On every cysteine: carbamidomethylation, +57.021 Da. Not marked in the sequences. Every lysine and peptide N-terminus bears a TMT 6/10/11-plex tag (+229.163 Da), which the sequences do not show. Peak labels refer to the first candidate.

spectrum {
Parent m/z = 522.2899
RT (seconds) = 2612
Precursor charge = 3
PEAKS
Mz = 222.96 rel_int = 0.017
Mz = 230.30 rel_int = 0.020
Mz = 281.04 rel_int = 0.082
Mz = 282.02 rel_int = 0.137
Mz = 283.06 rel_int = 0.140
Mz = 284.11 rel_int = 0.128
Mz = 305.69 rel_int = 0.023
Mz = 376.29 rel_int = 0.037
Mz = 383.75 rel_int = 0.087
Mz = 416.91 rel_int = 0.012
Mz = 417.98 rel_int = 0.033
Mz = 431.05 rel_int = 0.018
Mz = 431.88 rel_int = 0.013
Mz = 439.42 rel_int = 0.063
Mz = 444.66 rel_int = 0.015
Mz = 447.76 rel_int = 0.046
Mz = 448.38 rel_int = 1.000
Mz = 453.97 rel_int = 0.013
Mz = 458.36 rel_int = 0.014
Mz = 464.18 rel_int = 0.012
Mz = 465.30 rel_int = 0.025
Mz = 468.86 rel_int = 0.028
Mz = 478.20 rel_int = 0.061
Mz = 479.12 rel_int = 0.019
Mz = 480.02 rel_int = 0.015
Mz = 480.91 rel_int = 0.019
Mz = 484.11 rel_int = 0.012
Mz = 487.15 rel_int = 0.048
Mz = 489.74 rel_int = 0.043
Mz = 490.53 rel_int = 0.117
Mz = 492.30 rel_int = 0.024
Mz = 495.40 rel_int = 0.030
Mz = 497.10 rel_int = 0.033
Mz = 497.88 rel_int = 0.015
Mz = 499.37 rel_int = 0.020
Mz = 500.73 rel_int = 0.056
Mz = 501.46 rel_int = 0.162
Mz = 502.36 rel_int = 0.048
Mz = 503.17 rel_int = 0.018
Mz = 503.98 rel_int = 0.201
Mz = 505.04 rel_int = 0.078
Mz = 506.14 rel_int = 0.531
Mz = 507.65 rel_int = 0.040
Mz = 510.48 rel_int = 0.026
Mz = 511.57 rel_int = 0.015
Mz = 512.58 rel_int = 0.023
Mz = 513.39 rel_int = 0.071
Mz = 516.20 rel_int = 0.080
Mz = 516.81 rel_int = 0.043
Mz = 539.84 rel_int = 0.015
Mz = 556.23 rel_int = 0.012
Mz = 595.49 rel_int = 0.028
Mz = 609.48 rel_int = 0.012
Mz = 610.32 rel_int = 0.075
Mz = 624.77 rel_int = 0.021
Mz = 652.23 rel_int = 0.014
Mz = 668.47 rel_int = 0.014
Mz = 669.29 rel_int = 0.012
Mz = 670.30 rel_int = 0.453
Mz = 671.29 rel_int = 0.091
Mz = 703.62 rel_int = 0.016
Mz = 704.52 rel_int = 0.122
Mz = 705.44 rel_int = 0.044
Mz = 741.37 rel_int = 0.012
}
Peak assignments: y5++ at 448.38 | y6++ at 506.14 | b4 at 670.30 | b4 iso1 at 671.29 | y4++ at 383.75 | y3 at 610.32 | y2 at 513.39 | b6++ at 478.20 | y1 at 376.29 | b8++ at 595.49 | y8++ at 624.77
Possible identities:
- SHTDERPHK [99%]
Calculated mass: 1563.8523 Da; Error: -2.8 ppm; Bonds covered: 7 of 8; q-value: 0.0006; Protein match: Transcriptional repressor CTCF (Ctcf, Q9R1D1); Position in protein: 287-295; Protein's organism: Rattus norvegicus; Order taken from the database: H2-T3

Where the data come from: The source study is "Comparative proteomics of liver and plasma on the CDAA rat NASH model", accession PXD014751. The sample comes from Rattus norvegicus. Conditions of this sample: strain: Han Wistar (RjHan:WI); time: 12 weeks on diet; diet: CDAA and CSAA animals mixed in one TMT plex. The digestion used trypsin. Instrument = Orbitrap Fusion Lumos; fragmentation = CID. Fragment tolerance: 0.5 m/z.